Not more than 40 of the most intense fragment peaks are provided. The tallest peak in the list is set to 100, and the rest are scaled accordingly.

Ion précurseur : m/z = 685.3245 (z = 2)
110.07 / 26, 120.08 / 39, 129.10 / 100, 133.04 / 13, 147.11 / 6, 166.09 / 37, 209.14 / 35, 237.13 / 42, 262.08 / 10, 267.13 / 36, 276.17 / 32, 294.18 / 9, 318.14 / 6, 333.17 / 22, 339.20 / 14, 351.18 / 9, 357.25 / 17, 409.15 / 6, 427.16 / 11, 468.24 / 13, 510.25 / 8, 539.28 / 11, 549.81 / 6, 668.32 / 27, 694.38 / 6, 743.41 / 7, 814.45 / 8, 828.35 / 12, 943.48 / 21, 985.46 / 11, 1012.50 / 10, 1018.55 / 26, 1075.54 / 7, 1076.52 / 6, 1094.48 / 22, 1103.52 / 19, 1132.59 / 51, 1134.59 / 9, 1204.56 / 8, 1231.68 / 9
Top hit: FKPLQEAEC(cam)TF
How sure: very strong
Calculated monoisotopic mass: 1368.6384 Da; Precursor error: -2.9 ppm; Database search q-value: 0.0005; Cleavage: one end was not made by the enzyme
Labelled peaks:
110.07 / 26 <?>, 120.08 / 39 <imm(F)>, 129.10 / 100 <?>, 133.04 / 13 <imm(C(cam))>, 147.11 / 6 <?>, 166.09 / 37 <y1>, 209.14 / 35 <?>, 237.13 / 42 <?>, 262.08 / 10 <?>, 267.13 / 36 <y2>, 276.17 / 32 <b2>, 294.18 / 9 <?>, 318.14 / 6 <?>, 333.17 / 22 <?>, 339.20 / 14 <PLQ internal>, 351.18 / 9 <?>, 357.25 / 17 <?>, 409.15 / 6 <y3-H2O>, 427.16 / 11 <y3>, 468.24 / 13 <PLQE internal>, 510.25 / 8 <?>, 539.28 / 11 <PLQEA internal>, 549.81 / 6 <?>, 668.32 / 27 <PLQEAE internal>, 694.38 / 6 <?>, 743.41 / 7 <b6>, 814.45 / 8 <b7>, 828.35 / 12 <?>, 943.48 / 21 <b8>, 985.46 / 11 <?>, 1012.50 / 10 <?>, 1018.55 / 26 <?>, 1075.54 / 7 <?>, 1076.52 / 6 <?>, 1094.48 / 22 <y9>, 1103.52 / 19 <b9>, 1132.59 / 51 <?>, 1134.59 / 9 <?>, 1204.56 / 8 <b10>, 1231.68 / 9 <?>

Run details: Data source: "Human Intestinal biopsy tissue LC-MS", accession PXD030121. Taxonomy: Homo sapiens. Experimental condition: material: colon biopsy tissue; clinical group: severe ulcerative colitis; treatment: none (no infliximab history). The sample was digested using trypsin. Spectra from Orbitrap Exploris 480, fragmentation method HCD.